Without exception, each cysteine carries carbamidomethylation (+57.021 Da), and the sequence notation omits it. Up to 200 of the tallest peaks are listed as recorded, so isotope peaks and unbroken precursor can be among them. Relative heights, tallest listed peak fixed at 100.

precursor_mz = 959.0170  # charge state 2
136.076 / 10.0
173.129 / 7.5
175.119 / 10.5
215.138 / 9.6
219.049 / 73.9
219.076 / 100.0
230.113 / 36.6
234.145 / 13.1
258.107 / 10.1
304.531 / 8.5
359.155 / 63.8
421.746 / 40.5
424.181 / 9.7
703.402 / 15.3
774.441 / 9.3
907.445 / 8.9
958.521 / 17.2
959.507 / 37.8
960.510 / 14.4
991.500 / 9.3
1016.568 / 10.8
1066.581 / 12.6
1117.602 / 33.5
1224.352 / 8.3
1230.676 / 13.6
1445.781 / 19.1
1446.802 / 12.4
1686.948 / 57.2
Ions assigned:
234.15,y2 +SK
703.40,y6
774.44,y7 +A
1016.57,y9 +EL
1117.60,y10 +T
1230.68,y11 +L
1445.78,y13 +SQ
230.11,b2 +TQ
359.16,b3 +E
ID: TQEISQLTELANEILSK
Confidence in the match: 99%
Modifications: none | Formula: C82H141N21O31 | Monoisotopic mass: 1916.0102 Da | Precursor error: +4.8 ppm | Measured neutral mass: 1916.019 Da

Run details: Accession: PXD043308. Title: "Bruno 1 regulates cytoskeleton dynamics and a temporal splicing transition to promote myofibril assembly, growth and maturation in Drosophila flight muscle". The analysed material came from Drosophila melanogaster. Recorded for this sample: material: flight muscle. The proteins had been digested by trypsin. Fragmentation by HCD; spectra measured on Q Exactive HF.